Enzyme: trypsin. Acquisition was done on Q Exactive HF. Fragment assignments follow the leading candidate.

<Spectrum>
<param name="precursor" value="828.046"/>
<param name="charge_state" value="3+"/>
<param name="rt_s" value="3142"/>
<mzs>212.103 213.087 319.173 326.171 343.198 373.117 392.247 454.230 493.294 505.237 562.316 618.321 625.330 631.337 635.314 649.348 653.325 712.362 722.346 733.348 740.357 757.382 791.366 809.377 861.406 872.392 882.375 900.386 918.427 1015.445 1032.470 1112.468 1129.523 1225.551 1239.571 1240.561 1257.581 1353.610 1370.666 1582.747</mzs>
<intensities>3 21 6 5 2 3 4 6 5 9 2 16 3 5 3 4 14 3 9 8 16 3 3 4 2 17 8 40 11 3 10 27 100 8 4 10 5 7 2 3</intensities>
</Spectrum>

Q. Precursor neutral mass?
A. In daltons, 2481.116, from (m/z − 1.00728) × 3.

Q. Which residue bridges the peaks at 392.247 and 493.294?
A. A residue mass of 101.048, that of threonine (T), matches the observed gap of 101.047.

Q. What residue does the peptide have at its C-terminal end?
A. R, that is, arginine.

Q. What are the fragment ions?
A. {"212.10": "internal PN", "213.09": "internal PD", "319.17": "y3", "326.17": "internal PDL", "373.12": "internal C(+57.02)PD", "392.25": "b1", "454.23": "internal PDLQ", "493.29": "b2", "505.24": "y5", "618.32": "y6", "625.33": "a3", "635.31": "b3-H2O", "653.33": "b3", "712.36": "a4", "722.35": "b4-H2O", "733.35": "y7", "740.36": "b4", "861.41": "y8", "872.39": "a5", "882.38": "b5-H2O", "900.39": "b5", "918.43": "y9", "1015.45": "y10-NH3", "1032.47": "y10", "1112.47": "b7", "1129.52": "y11", "1225.55": "b8", "1239.57": "y12-H2O", "1240.56": "y12-NH3", "1257.58": "y12", "1353.61": "b9", "1370.67": "y13", "1582.75": "y15"}

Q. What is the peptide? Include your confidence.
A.
#1 (+304.21)-STC(+57.02)SC(+57.02)PDLQPNGQDLGESGR, probability 99%

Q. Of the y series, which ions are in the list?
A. y3, y5, y6, y7, y8, y9, y10, y11, y12, y13 and y15.